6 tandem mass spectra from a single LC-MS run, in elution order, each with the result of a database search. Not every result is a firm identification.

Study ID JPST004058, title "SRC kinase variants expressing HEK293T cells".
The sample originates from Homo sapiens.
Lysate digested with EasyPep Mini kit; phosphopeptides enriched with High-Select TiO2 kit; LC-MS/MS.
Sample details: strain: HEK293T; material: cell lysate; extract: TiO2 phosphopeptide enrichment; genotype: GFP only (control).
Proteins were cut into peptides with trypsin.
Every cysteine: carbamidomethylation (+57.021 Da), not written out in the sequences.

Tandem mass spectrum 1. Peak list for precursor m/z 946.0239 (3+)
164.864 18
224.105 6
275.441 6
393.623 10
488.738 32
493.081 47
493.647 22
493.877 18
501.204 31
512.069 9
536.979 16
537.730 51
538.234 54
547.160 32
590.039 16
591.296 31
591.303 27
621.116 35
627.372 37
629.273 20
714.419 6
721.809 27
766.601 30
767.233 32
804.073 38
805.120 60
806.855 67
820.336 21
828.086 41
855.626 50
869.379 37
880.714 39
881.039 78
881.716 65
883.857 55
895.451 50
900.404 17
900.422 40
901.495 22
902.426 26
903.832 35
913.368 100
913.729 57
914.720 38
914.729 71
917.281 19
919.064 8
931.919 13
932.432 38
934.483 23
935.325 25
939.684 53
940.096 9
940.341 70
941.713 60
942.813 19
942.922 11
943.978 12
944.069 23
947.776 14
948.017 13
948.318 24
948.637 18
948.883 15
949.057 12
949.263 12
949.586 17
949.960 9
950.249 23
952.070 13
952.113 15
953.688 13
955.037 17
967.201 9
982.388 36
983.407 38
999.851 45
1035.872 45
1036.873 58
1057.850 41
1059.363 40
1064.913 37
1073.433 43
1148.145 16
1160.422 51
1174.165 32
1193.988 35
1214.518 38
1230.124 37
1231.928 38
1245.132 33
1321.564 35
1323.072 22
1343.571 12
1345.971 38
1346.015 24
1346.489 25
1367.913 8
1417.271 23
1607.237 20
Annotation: 913.368 (precursor-H3PO4 3+), 940.341 (precursor-NH3 3+), 1035.872 (y18 2+), 932.432 (y8), 982.388 (b8), 903.832 (b16-H3PO4 2+), 501.204 (b4), 591.296 (y5), 820.336 (b15-H3PO4 2+), 629.273 (b5)
Leading candidate: NDRDQHTDSTQSANS(ph)S(ph)PDEDTEVK, probability 0.45; NDRDQHTDSTQS(ph)ANSS(ph)PDEDTEVK, probability 0.35; NDRDQHTDS(ph)TQSANSS(ph)PDEDTEVK, probability 0.05; NDRDQHTDST(ph)QSANSS(ph)PDEDTEVK, probability 0.05; another sequence or form, probability 0.10
The peaks do not settle the modification site.
Protein match: Histone-lysine N-methyltransferase 2A (KMT2A, Q03164); Precursor neutral mass: 2835.050 Da

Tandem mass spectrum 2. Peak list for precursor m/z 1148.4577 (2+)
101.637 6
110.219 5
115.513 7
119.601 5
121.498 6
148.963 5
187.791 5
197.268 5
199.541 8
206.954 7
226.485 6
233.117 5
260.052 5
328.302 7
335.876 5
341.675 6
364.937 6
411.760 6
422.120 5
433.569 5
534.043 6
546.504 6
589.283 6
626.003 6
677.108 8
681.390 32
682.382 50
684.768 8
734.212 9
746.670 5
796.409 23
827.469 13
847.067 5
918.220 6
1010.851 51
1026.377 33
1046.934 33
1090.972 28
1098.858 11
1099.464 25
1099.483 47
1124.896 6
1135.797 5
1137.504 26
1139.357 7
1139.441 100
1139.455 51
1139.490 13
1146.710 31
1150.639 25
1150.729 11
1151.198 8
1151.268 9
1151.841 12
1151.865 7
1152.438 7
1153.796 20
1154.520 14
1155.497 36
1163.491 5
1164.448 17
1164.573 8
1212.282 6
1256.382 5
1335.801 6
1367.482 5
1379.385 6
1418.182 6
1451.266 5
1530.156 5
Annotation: 1139.455 (precursor-H2O 2+), 1155.497 (y10), 681.390 (y6), 1137.504 (y10-H2O), 1099.464 (precursor-H3PO4 2+), 796.409 (y7), 1367.482 (b11-H2O)
Leading candidate: ELDQDMVT(ph)EDEDDPGSHKR, probability 0.60; another sequence or form, probability 0.40
Precursor neutral mass: 2294.901 Da

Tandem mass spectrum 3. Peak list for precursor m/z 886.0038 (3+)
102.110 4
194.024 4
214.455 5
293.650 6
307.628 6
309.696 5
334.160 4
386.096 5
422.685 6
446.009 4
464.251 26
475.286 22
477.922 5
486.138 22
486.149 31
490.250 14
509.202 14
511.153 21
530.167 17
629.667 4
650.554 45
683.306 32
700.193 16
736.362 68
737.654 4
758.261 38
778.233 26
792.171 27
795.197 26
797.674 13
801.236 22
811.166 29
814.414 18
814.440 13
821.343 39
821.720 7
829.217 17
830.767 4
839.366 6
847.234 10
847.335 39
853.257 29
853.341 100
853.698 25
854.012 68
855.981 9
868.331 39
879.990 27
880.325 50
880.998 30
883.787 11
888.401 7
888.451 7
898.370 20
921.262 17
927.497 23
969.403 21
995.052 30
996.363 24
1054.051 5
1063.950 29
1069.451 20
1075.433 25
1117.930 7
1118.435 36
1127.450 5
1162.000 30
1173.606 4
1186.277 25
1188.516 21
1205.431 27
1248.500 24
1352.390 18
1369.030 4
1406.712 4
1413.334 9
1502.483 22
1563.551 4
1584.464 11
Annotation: 853.341 (precursor-H3PO4 3+), 880.325 (precursor-NH3 3+), 879.990 (precursor-H2O 3+), 464.251 (y10 2+), 1186.277 (b12), 927.497 (y10), 1502.483 (b16-H3PO4), 814.414 (y9), 829.217 (b9-H3PO4), 1117.930 (y23 2+)
Leading candidate: CSSSS(ph)GGGS(ph)SGDEDGLELDGAPGGGKR, probability 0.25; CSSSS(ph)GGGSS(ph)GDEDGLELDGAPGGGKR, probability 0.15; CS(ph)SSS(ph)GGGSSGDEDGLELDGAPGGGKR, probability 0.05; CSSS(ph)S(ph)GGGSSGDEDGLELDGAPGGGKR, probability 0.05; another sequence or form, probability 0.50
The peaks do not settle the modification site.
Precursor neutral mass: 2654.990 Da

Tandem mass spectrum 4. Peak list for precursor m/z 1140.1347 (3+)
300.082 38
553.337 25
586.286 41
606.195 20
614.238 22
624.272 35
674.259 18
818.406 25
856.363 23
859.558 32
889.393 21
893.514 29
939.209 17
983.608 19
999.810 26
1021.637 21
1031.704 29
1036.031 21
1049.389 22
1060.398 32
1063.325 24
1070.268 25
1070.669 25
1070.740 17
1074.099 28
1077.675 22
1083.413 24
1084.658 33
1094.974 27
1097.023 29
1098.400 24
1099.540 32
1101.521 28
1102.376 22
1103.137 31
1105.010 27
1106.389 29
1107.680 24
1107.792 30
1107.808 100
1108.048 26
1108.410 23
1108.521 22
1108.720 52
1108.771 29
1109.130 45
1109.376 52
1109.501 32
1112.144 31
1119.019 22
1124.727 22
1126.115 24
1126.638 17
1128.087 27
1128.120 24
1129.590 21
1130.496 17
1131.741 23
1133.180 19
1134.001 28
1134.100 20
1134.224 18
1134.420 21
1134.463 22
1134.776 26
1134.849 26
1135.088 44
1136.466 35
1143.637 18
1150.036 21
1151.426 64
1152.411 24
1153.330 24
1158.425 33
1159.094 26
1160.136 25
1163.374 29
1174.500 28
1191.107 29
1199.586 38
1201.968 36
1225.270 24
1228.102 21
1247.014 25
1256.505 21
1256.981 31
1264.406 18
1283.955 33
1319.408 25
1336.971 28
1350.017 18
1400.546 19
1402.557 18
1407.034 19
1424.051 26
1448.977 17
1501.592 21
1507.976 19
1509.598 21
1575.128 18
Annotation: 1151.426 (b21-H2O 2+), 586.286 (y5), 1099.540 (y10), 1256.981 (b23-NH3 2+), 1108.410 (b20-NH3 2+), 1134.463 (precursor-NH3 3+), 889.393 (y8), 1256.505 (b23-H2O 2+), 1509.598 (b28 2+), 1130.496 (b10-H3PO4)
Leading candidate: ESES(ph)ALMEDRDESEVSDEGGSPISSEGQEPR, probability 0.35; ES(ph)ESALMEDRDESEVSDEGGSPISSEGQEPR, probability 0.10; ESESALMEDRDESEVSDEGGS(ph)PISSEGQEPR, probability 0.05; another sequence or form, probability 0.50
The peaks do not settle the modification site.
Precursor neutral mass: 3417.382 Da

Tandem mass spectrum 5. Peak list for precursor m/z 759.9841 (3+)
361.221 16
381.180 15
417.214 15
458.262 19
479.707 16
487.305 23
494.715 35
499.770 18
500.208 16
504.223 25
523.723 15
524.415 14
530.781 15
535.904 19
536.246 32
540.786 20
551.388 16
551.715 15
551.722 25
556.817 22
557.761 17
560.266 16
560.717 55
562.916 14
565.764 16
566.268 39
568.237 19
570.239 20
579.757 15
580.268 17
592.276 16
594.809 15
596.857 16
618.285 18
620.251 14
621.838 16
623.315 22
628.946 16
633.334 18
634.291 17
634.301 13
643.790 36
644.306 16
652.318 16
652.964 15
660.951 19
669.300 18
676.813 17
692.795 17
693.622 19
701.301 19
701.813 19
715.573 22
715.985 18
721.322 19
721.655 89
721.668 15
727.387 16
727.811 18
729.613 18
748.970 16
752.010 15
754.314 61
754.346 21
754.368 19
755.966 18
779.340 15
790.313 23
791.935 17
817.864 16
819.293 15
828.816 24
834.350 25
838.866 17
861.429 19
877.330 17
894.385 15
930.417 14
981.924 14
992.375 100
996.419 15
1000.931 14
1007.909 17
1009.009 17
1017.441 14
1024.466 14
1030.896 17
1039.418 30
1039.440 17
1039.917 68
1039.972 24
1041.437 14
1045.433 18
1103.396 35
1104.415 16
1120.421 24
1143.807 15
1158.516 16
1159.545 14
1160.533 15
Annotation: 992.375 (y8), 1039.917 (y17 2+ isotope), 754.314 (precursor-NH3 3+), 560.717 (y9 2+), 643.790 (b11 2+), 1103.396 (y9-NH3), 1039.418 (y17 2+), 834.350 (b7), 1120.421 (y9), 790.313 (y6), 623.315 (y5), 701.301 (b12 2+), 1045.433 (b9), 692.795 (b12-NH3 2+), 877.330 (y7), 1030.896 (y17-NH3 2+), 1158.516 (b10), 361.221 (y3), 652.318 (b12-H3PO4 2+), 551.715 (y9-H2O 2+), 594.809 (b11-H3PO4 2+), 779.340 (b14-H3PO4 2+), 417.214 (b8-H3PO4 2+), 579.757 (b10 2+), 530.781 (b10-H3PO4 2+), 894.385 (y8-H3PO4), 1017.441 (a9)
Leading candidate: SLSEIHS(ph)PNIQDSS(ph)FDSVR, probability 0.70; SLS(ph)EIHSPNIQDSS(ph)FDSVR, probability 0.10; S(ph)LSEIHSPNIQDSS(ph)FDSVR, probability 0.05; SLSEIHS(ph)PNIQDS(ph)SFDSVR, probability 0.05
The peaks do not settle the modification site.
Protein match: Shugoshin 2 (SGO2, Q562F6); Precursor neutral mass: 2276.930 Da

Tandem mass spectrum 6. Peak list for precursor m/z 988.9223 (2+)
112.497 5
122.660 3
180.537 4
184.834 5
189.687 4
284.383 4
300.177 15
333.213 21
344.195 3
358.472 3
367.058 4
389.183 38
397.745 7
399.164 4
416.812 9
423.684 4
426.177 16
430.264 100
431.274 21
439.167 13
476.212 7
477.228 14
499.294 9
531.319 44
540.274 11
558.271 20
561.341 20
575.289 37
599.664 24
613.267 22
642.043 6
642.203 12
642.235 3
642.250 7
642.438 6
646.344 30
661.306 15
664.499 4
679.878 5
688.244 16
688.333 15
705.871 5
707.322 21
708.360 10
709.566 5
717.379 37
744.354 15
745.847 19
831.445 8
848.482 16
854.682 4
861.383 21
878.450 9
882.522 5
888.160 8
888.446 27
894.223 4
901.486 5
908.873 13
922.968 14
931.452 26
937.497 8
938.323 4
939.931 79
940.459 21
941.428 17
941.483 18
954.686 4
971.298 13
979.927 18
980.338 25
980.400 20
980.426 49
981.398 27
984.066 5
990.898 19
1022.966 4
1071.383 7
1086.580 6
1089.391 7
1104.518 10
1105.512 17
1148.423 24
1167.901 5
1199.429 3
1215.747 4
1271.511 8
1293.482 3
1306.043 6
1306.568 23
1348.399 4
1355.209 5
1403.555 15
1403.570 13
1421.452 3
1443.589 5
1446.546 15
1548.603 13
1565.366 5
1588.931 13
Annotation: 430.264 (y4), 939.931 (precursor-H3PO4 2+), 531.319 (y5), 389.183 (b4), 575.289 (b6), 717.379 (y7), 646.344 (y6), 888.446 (y9), 333.213 (y3), 980.400 (precursor-NH3 2+), 745.847 (y15-H3PO4 2+), 979.927 (precursor-H2O 2+), 1446.546 (b14), 1104.518 (y11), 1271.511 (y12), 476.212 (b5), 1089.391 (b10), 1071.383 (b10-H2O)
Leading candidate: GSMISVMS(ph)SEGNADTPVSK, probability 0.98
Intensity explained: 37%; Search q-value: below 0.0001; Protein match: Neurofibromin (NF1, P21359); Precursor neutral mass: 1975.830 Da